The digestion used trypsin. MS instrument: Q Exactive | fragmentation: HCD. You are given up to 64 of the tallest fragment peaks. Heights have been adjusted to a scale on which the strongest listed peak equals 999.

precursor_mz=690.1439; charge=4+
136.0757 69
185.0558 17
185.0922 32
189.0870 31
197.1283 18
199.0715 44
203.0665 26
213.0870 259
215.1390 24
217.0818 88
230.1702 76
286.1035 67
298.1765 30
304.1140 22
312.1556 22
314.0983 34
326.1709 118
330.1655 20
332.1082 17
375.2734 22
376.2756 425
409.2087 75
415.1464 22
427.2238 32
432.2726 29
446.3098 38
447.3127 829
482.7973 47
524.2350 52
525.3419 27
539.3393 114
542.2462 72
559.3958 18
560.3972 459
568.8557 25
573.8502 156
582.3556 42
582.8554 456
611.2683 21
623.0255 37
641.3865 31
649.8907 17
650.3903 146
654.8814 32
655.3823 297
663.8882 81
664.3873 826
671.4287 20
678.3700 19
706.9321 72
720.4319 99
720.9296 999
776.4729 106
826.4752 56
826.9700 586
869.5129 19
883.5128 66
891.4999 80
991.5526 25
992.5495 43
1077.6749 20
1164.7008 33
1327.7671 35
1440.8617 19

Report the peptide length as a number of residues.
Length: 18 residues.

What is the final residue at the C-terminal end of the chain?
K, that is, lysine.

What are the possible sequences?
(+229.16)-K(+229.16)FETLSYLPDLTDSELAK(+229.16), secure, 99%

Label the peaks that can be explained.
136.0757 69 Y immonium
185.0558 17 int(DS-H2O)
185.0922 32 int(PD-CO)
189.0870 31 int(TD-CO)
197.1283 18 int(TL-H2O)
199.0715 44 int(TD-H2O)
203.0665 26 int(DS)
213.0870 259 int(PD)
215.1390 24 int(TL)
217.0818 88 int(TD)
230.1702 76 cleaved tag
286.1035 67 int(TDS-H2O)
298.1765 30 ?
304.1140 22 int(TDS)
312.1556 22 int(DLT-H2O)
314.0983 34 int(DSE-H2O)
326.1709 118 int(LPD)
330.1655 20 int(DLT)
332.1082 17 int(DSE)
375.2734 22 ?
376.2756 425 y1
409.2087 75 ?
415.1464 22 ?
427.2238 32 ?
432.2726 29 b3++
446.3098 38 ?
447.3127 829 y2
482.7973 47 b4++
524.2350 52 ?
525.3419 27 ?
539.3393 114 b5++
542.2462 72 int(PDLTD)
559.3958 18 ?
560.3972 459 y3
568.8557 25 ?
573.8502 156 b6-H2O++
582.3556 42 ?
582.8554 456 b6++
611.2683 21 ?
623.0255 37 ?
641.3865 31 ?
649.8907 17 ?
650.3903 146 ?
654.8814 32 ?
655.3823 297 b7-H2O++
663.8882 81 ?
664.3873 826 b7++
671.4287 20 y4-H2O
678.3700 19 ?
706.9321 72 ?
720.4319 99 ?
720.9296 999 b8++
776.4729 106 y5
826.4752 56 ?
826.9700 586 b10++
869.5129 19 ?
883.5128 66 b11++
891.4999 80 y6
991.5526 25 b13++
992.5495 43 y7
1077.6749 20 b5
1164.7008 33 b6
1327.7671 35 b7
1440.8617 19 b8

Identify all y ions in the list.
y1, y2, y3, y5, y6 and y7.

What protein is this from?
Ribulose bisphosphate carboxylase small subunit 1A, chloroplastic (RBCS-1A, P10795), residues 66 to 83 (shared; other genes: 1).

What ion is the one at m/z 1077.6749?
At m/z 1077.6749: b5, corresponding to the first 5 residues (KFETL), charge 1+.